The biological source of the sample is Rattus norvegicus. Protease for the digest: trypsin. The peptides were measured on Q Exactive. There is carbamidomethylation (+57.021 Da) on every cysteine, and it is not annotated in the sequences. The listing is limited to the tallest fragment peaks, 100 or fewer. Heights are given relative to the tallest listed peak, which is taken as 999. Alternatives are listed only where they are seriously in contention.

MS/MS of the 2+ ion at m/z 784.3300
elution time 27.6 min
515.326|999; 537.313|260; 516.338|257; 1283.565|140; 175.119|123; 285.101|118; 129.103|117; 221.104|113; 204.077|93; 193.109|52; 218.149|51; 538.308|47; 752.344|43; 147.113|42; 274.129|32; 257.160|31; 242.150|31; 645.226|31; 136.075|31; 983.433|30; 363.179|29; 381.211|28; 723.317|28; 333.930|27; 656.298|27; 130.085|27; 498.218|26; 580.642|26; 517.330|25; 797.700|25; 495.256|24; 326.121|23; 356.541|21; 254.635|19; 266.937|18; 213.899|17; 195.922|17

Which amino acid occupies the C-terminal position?
Lysine, symbol K.

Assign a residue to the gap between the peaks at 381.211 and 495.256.
Difference 114.045, in line with asparagine (N) (residue mass 114.043).

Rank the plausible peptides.
1. HM(+15.99)AAASAECQNYAK	0.90

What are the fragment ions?
y1-H2O at 129.103 | y1-NH3 at 130.085 | immonium Y at 136.075 | y1 at 147.113 | y2 at 218.149 | b2-CH4SO at 221.104 | b2 at 285.101 | b4-CH4SO at 363.179 | y3 at 381.211 | y4 at 495.256 | b5 at 498.218 | y8 at 983.433 | y12 at 1283.565